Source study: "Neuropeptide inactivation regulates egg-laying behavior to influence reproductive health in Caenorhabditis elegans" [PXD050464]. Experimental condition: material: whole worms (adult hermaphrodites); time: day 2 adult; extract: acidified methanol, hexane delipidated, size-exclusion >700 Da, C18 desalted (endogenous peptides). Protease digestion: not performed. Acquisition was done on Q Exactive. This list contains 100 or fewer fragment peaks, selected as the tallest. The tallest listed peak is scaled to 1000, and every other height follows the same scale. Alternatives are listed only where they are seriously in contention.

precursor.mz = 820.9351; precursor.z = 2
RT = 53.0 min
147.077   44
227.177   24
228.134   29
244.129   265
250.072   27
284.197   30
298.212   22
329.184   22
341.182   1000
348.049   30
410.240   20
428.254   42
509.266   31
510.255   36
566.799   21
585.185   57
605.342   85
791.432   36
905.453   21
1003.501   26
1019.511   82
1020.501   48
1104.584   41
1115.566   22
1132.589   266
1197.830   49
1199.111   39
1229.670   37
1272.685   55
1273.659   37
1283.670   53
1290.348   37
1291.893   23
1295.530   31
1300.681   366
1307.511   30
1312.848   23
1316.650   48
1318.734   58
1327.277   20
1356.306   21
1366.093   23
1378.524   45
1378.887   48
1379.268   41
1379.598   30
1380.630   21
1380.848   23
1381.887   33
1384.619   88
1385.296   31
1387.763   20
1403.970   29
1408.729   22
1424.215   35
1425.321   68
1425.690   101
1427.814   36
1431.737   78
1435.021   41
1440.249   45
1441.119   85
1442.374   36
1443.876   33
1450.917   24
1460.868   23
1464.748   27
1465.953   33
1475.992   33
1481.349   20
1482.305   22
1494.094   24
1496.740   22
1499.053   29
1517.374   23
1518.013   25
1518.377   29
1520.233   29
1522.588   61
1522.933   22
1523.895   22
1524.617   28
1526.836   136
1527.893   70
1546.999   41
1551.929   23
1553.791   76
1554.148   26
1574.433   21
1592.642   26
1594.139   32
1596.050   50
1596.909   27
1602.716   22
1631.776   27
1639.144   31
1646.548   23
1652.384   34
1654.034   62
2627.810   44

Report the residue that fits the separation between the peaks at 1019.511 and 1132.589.
The spacing of 113.078 matches leucine or isoleucine (L/I), whose residue mass is 113.084.

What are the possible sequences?
SPIHGIWNNLPAPPQ
P(correct): 0.99

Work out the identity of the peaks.
147.077 (y1); 228.134 (internal-NL); 244.129 (y2); 341.182 (y3); 510.255 (b9++); 566.799 (b10++); 605.342 (b6); 1019.511 (b9); 1115.566 (b10-NH3); 1132.589 (b10); 1272.685 (a12); 1300.681 (b12)

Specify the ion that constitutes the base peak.
The identity of the m/z 341.182 peak is y3: the last 3 residues (PPQ), charge 1+.

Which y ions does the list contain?
y1, y2 and y3.

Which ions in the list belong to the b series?
b6, b9, b10 and b12.

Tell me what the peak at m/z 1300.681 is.
The peak at m/z 1300.681 is b12: the first 12 residues (SPIHGIWNNLPA), charge 1+.